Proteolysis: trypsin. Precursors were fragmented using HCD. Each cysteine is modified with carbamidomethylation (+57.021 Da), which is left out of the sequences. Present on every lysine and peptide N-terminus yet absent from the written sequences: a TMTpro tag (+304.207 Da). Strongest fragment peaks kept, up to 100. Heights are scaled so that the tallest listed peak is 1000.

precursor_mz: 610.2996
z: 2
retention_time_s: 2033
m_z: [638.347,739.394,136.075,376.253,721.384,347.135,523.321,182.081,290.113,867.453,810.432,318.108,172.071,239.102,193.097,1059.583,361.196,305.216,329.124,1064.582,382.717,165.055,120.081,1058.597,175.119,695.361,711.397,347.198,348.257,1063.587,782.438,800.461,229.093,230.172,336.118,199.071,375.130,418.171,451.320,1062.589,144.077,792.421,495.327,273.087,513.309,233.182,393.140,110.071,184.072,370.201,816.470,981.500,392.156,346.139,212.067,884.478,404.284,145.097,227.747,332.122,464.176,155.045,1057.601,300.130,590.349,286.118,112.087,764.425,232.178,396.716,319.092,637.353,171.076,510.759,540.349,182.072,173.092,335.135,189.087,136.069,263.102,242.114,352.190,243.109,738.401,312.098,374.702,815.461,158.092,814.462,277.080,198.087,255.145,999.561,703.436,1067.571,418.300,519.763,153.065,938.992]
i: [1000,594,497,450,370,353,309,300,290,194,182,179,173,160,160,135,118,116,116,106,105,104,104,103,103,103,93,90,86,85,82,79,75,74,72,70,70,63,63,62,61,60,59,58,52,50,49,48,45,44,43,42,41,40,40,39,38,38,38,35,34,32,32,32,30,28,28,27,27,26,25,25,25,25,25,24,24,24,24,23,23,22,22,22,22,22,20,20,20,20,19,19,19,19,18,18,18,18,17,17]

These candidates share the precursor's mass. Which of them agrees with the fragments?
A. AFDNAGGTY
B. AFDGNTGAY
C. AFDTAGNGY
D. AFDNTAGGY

C, sequence AFDTAGNGY.

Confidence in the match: secure, 99%
Peak annotations: Imm-F at 120.081, Imm-Y at 136.075, int GN-CO at 144.077, int TA-CO at 145.097, int GN at 172.071, int TA at 173.092, y1 at 182.081, int GNG at 229.093, y2 at 239.102, int AGN at 243.109, int FD at 263.102, int AGNG at 300.130, intact tag at 305.216, y3-H2O at 335.135, y3-NH3 at 336.118, a1 at 348.257, b1 at 376.253, y4-H2O at 392.156, y4-NH3 at 393.140, y5-NH3 at 464.176, a2 at 495.327, b2 at 523.321, b3 at 638.347, a4 at 711.397, b4-H2O at 721.384, b4 at 739.394, a5 at 782.438, b5-H2O at 792.421, b5 at 810.432, b6 at 867.453, b7 at 981.500